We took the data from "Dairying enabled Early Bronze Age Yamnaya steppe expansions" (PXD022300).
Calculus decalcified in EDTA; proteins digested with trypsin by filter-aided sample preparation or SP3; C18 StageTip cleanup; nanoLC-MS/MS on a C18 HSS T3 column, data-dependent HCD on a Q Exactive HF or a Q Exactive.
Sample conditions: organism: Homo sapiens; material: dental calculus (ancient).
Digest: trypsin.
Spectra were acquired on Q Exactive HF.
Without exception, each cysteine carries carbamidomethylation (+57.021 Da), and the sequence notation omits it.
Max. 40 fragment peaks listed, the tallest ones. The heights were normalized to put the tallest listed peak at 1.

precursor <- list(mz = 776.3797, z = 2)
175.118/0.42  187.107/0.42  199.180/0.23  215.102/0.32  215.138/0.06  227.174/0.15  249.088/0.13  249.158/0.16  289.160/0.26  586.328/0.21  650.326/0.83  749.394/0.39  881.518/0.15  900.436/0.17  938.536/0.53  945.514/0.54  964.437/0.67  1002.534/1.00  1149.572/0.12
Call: DVSTM(+15.99)GPVVTLM(+15.99)GGR [secure, 99%]
Formula: C63H110N18O23S2 | Mass error: +1.0 ppm | Matched intensity: 80% | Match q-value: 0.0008 | Neutral mass: 1550.745 Da | Order taken from the database: D1-V2, S3-T4, P7-V8, T10-M12
Peak assignments:
ion	m/z
y10	1002.534
y6	650.326
y9	945.514
y10-CH4SO	938.536
a2	187.107
y1	175.118
y7	749.394
b2	215.102
y3	289.160
y6-CH4SO	586.328
y9-CH4SO	881.518
internal TM(+15.99)	249.088
y11	1149.572
internal TL	215.138